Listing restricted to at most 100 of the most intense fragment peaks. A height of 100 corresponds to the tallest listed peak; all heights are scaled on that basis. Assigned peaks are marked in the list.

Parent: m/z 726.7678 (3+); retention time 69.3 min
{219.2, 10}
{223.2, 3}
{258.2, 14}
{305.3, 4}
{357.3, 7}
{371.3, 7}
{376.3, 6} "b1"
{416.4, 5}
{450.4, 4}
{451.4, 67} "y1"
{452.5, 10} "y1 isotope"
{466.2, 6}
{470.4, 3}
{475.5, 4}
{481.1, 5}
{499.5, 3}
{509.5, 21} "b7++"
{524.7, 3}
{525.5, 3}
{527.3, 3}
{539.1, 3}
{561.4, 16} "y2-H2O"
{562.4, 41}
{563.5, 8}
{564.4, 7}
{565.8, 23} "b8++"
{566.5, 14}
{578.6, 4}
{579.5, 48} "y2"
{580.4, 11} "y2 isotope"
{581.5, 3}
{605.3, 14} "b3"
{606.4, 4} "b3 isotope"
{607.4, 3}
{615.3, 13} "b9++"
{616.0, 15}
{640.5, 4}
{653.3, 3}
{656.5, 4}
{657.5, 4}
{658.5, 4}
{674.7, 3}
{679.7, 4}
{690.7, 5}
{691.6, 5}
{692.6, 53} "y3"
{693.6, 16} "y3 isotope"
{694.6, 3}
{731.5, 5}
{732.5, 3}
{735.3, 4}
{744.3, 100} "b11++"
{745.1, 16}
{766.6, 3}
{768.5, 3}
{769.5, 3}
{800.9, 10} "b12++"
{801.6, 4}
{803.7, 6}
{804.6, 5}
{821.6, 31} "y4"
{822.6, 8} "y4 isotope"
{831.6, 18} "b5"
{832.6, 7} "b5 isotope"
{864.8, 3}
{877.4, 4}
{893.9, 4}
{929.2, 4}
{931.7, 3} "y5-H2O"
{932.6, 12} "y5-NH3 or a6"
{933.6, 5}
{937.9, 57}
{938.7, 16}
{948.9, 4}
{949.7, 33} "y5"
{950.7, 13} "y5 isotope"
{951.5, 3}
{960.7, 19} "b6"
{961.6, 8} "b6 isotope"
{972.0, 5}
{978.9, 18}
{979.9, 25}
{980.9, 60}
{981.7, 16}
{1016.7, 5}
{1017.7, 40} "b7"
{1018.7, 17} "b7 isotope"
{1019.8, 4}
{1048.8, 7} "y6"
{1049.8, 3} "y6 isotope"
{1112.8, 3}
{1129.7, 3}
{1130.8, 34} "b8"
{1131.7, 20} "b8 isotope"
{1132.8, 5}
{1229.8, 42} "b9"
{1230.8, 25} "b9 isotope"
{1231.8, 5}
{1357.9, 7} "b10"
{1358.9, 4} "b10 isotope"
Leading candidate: [+304.2054]-ATQLLEGLVQELQK[+304.2054], 99%
Mods: an iTRAQ 8-plex tag on the N-terminus and an iTRAQ 8-plex tag on K14 | Chemical formula: C83[13C]14H168N24[15N]2O29 | Calculated mass: 2177.2881 Da | Error: -3.0 ppm | Matched intensity: 59% | Bonds covered: 11 of 13 | Precursor neutral mass: 2177.282 Da | Stretches of unproven order: T2-Q3

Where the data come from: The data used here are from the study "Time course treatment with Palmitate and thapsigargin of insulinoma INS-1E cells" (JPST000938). Sample origin: Rattus rattus. Sample conditions: material: INS-1E insulinoma cells; strain: INS-1E. Peptides were produced with trypsin as the protease. Which instrument and fragmentation? LTQ Orbitrap Velos and CID. Fragment tolerance: 0.5 m/z.